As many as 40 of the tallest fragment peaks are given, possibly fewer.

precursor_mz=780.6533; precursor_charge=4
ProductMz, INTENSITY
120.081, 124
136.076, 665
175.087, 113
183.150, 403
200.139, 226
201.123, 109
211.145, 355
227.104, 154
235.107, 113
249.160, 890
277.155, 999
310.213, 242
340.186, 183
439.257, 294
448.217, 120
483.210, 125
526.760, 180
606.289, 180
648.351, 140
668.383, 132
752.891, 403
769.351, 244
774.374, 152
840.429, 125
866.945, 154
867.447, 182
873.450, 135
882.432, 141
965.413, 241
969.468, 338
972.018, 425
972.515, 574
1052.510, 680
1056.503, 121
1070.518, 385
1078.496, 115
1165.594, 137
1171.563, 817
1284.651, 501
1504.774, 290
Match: YASICQQNGIVPIVEPEILPDGDHDLKR
Estimated probability: 0.90
Modifications: none
Molecular formula: C137H219N37O44S
Calculated mass: 3118.5757 Da
Bonds covered: 10 of 27
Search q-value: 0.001
Precursor neutral mass: 3118.584 Da
Residues the ladder does not order: Y1-A2, S3-G9, P12-I13, V14-E15, P16-I18, P20-D21, G22-D23, H24-R28
Assignments: 136.08 = Imm-Y, 200.14 = y_3-NH3^2, 235.11 = b_2, 310.21 = int(IVP), 340.19 = int(PEI), 439.26 = int(PIVE), 526.76 = y_9^2, 648.35 = y_17^3, 668.38 = y_5, 752.89 = y_13^2, 840.43 = y_7, 866.95 = y_15^2, 867.45 = y_15^2 isotope, 965.41 = b_9, 972.02 = y_17^2, 972.52 = y_17^2 isotope, 1052.51 = y_9, 1078.50 = b_10, 1165.59 = y_10, 1504.77 = y_13

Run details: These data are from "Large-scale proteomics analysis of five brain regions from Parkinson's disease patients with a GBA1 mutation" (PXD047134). Organism: Homo sapiens. Sample conditions: material: brain tissue; clinical group: idiopathic Parkinson's disease. The digestion used trypsin. Instrument and fragmentation method: Q Exactive HF, HCD.